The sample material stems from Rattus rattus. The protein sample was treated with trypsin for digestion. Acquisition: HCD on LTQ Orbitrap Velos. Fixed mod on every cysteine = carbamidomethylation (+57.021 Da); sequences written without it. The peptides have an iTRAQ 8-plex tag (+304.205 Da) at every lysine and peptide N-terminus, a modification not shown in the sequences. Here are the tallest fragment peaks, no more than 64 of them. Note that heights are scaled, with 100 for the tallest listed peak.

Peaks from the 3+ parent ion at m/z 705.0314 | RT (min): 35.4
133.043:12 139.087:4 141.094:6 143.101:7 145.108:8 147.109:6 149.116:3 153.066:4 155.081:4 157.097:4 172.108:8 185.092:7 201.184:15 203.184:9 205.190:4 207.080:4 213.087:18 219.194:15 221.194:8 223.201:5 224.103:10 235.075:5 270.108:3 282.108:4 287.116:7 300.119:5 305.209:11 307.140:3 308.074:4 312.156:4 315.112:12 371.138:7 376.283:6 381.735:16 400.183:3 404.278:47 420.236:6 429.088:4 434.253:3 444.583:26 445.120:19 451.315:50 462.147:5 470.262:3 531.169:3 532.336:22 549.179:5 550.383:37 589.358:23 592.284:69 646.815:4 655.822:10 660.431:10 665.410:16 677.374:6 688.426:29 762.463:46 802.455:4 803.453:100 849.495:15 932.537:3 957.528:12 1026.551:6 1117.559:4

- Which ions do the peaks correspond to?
  133.043 (immonium C(cam)); 155.081 (internal PG); 157.097 (internal GV); 185.092 (internal SP); 207.080 (internal M[Oxidation]S-CO); 213.087 (internal DP); 235.075 (internal M[Oxidation]S); 270.108 (internal DPG); 282.108 (internal SPD-H2O); 300.119 (internal SPD); 305.209 (intact tag); 308.074 (internal CM[Oxidation]); 312.156 (internal VDP); 315.112 (internal PGC); 376.283 (a1); 381.735 (y4²⁺); 400.183 (internal QGVD); 404.278 (b1); 451.315 (y1); 462.147 (internal PGCM[Oxidation]); 532.336 (b2); 549.179 (internal PGCM[Oxidation]S); 550.383 (y2); 589.358 (b3); 646.815 (y9-H2O²⁺); 655.822 (y9²⁺); 660.431 (a4); 665.410 (y3); 688.426 (b4); 762.463 (y4); 803.453 (b5); 849.495 (y5); 932.537 (y6-CH4SO); 957.528 (b7); 1117.559 (b8)

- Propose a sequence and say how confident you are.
  VQGVDPGCM[Oxidation]SPDVK
How sure: 0.99